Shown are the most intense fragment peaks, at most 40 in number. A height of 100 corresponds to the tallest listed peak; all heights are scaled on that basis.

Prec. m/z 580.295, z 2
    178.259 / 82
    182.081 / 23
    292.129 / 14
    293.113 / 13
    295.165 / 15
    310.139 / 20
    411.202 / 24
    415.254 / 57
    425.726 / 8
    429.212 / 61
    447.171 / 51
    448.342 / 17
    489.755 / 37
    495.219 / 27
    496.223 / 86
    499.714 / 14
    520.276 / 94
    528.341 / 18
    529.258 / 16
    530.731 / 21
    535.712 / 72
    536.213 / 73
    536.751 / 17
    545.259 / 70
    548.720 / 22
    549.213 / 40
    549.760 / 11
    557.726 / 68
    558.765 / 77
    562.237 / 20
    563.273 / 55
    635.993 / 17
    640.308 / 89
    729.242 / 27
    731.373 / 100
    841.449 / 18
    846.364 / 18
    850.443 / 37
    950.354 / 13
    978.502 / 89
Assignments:
182.081  y(1) +Y
310.139  y(2) +Q
520.276  y(4) +PL
731.373  y(6) +PN
429.212  b(3) +ELW
640.308  b(5) +PN
850.443  b(7) +PL
978.502  b(8) +Q
292.129  y(2)-H2O
293.113  y(2)-NH3
411.202  b(3)-H2O
Possible sequences:
- ELWPNPLQY, probability 99%
Elemental formula: C56H78N12O15
Share of listed intensity explained: 35%
Taxon: Homo sapiens
Order not fixed by the main ion series: E1-W3, P4-N5, P6-L7

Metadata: The sample was taken from Homo sapiens. Experimental condition: material: brain tumor tissue; clinical group: medulloblastoma; extract: HLA class I immunoprecipitation (W6/32). The experiment did not involve protease digestion of the sample. Note that the data were acquired on Orbitrap Fusion Lumos with CID fragmentation.